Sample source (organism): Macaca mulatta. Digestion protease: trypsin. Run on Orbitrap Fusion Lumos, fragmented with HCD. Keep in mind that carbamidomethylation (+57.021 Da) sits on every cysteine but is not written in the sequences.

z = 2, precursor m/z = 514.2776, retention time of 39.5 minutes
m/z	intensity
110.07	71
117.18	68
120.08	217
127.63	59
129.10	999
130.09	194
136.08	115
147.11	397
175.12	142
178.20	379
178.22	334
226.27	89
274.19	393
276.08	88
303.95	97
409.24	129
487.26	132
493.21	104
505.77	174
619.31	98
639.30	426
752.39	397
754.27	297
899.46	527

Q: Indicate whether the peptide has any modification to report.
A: Yes, the peptide bears deamidation on N4.

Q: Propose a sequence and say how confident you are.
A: KFIN(deam)DYVK
P(correct): 95%

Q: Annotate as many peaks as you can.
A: y1-H2O = 129.10 | y7 = 899.46 | y5 = 639.30 | y6 = 752.39 | y1 = 147.11 | immonium F = 120.08 | y1-NH3 = 130.09 | parent-NH3 2+ = 505.77 | b4-NH3 = 487.26 | y3 = 409.24 | immonium Y = 136.08 | b5 = 619.31

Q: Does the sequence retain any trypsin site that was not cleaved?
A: 1; cleavage was missed after K1.

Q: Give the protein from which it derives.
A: Serpin domain-containing protein (EGK_18506, A0A5K1UMZ5), residues 203 to 210; number of other genes with the same peptide: 1.

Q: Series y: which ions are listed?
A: y1, y3, y5, y6 and y7.